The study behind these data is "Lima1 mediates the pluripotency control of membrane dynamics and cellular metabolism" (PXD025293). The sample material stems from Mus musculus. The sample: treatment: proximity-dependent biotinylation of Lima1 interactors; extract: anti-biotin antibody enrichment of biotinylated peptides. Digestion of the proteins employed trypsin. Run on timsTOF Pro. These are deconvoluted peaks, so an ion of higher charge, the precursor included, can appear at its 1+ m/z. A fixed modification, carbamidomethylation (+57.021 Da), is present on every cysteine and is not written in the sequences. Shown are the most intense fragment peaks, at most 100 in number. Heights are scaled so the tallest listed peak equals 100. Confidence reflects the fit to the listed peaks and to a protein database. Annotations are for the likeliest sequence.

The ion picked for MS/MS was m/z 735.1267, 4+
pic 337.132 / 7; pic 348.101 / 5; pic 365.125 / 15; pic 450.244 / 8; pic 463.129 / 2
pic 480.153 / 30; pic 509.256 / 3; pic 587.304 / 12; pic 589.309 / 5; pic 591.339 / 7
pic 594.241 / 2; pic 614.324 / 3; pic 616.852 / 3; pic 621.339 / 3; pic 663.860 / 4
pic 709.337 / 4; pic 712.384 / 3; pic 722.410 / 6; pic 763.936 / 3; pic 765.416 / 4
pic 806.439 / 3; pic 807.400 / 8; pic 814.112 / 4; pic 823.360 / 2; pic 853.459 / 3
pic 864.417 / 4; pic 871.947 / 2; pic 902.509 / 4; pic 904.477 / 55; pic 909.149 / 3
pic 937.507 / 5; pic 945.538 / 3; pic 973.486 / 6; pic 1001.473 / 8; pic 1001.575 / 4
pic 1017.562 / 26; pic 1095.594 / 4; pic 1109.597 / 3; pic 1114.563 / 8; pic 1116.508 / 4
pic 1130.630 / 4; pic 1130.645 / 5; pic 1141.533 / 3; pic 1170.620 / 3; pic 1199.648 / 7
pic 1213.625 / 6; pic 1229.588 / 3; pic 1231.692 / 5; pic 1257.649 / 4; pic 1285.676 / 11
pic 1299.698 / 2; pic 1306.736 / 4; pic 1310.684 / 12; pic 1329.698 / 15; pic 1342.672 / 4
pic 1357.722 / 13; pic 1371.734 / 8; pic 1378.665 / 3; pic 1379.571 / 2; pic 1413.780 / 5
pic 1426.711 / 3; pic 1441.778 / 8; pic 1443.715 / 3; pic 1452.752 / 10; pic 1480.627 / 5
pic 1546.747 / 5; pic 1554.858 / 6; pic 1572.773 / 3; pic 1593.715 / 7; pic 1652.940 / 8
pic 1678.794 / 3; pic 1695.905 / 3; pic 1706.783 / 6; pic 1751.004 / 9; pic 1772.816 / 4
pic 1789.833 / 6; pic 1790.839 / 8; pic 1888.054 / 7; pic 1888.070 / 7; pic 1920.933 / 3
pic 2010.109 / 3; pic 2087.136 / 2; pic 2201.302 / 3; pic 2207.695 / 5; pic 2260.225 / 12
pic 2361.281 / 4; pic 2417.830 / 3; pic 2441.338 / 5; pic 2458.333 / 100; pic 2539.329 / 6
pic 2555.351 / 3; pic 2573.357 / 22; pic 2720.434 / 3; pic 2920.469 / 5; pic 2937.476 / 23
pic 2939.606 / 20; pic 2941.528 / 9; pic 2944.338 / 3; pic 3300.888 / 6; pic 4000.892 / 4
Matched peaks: a3 at 337.132, b3 at 365.125, y3 at 450.244, b4 at 480.153, y4 at 587.304, b11++ at 594.241, y7 at 904.477, y8 at 1017.562, y20++ at 1130.630, y9 at 1130.645, y10 at 1231.692, b14 at 1480.627, b15 at 1593.715, a16 at 1678.794, b16 at 1706.783, y15 at 1751.004, b17-H2O at 1789.833, b17-H2O 13C at 1790.839, y16 at 1888.070, b18 at 1920.933, y20 at 2260.225, y21 at 2361.281, y22 at 2458.333, y23-H2O at 2555.351, y23 at 2573.357, y24 at 2720.434, precursor at 2937.476
Top candidate: CGFDPTGDSLHVGHLLTLLGLFHFQR - confident
PTMs: only the fixed ones | Formula: C134H201N37O36S | Theoretical neutral mass: 2936.4756 Da | Error: +0.7 ppm | Share of listed intensity explained: 51% | Bonds covered: 15 of 25 | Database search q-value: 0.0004